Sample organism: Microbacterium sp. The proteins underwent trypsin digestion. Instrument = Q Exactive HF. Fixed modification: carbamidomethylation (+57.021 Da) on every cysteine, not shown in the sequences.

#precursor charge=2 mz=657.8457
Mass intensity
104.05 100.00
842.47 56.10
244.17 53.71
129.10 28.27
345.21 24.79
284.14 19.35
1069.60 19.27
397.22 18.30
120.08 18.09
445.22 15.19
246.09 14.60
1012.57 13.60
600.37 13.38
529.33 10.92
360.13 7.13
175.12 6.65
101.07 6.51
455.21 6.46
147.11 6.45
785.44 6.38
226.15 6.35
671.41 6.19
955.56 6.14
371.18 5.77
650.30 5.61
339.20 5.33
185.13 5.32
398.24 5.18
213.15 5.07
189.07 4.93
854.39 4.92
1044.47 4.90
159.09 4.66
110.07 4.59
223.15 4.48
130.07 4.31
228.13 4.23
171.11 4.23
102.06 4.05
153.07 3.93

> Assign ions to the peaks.
y_1+ 147.11
y_2+ 244.17
y_3+ 345.21
y_5+ 529.33
y_6+ 600.37
y_7+ 671.41
y_8+ 785.44
y_9+ 842.47
y_10+ 955.56
y_11+ 1012.57
y_12+ 1069.60
b_3+ 246.09
b_5+ 360.13
y_1-H2O+ 129.10
y_2-H2O+ 226.15
y_4-H2O+ 398.24
b_6-H2O+ 455.21
internal GL 171.11
internal AL 185.13
internal GM 189.07
internal GGL 228.13
imm. M 104.05

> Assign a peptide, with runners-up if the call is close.
GGMGGLGNAALATPK (confident, 99%)

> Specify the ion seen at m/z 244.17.
m/z 244.17 = y_2+; the last 2 residues (PK), charge 1+.

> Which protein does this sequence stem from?
GTPase Obg (obgE, A0AAJ5VDY9, Microbacterium maritypicum), residues 120 to 134; it is shared, with other genes numbering 1.